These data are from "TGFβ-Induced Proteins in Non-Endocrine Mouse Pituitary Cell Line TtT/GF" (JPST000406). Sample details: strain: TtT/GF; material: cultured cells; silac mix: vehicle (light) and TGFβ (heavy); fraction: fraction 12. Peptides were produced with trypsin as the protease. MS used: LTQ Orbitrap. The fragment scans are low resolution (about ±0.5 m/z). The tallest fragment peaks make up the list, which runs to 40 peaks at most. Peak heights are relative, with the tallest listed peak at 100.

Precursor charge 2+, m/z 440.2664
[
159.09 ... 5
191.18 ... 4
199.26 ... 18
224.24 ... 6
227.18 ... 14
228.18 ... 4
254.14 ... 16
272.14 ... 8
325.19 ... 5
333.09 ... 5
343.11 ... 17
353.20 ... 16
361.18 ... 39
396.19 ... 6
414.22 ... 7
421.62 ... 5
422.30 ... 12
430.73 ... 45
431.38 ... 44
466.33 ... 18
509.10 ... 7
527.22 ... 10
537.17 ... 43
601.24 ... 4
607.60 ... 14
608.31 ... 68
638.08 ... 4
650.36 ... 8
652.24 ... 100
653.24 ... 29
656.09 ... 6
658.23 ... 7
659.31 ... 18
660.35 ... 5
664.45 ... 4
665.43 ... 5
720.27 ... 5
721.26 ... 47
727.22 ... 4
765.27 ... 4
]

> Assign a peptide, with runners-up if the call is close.
ASIAALEAK[+6.0201]
How sure: 99%

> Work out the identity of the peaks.
- b(2), 159.09
- y(2), 224.24
- b(3)-H2O, 254.14
- b(3), 272.14
- b(4)-H2O, 325.19
- b(4), 343.11
- y(3), 353.20
- y(7)^2, 361.18
- b(5)-H2O, 396.19
- b(5), 414.22
- precursor-H2O^2, 431.38
- y(4), 466.33
- b(6), 527.22
- y(5), 537.17
- y(6), 608.31
- y(7), 721.26
- b(8), 727.22

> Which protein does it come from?
Myosin-9 (Myh9, Q8VDD5), residues 1807 to 1815.

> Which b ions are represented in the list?
b2, b3, b4, b5, b6 and b8.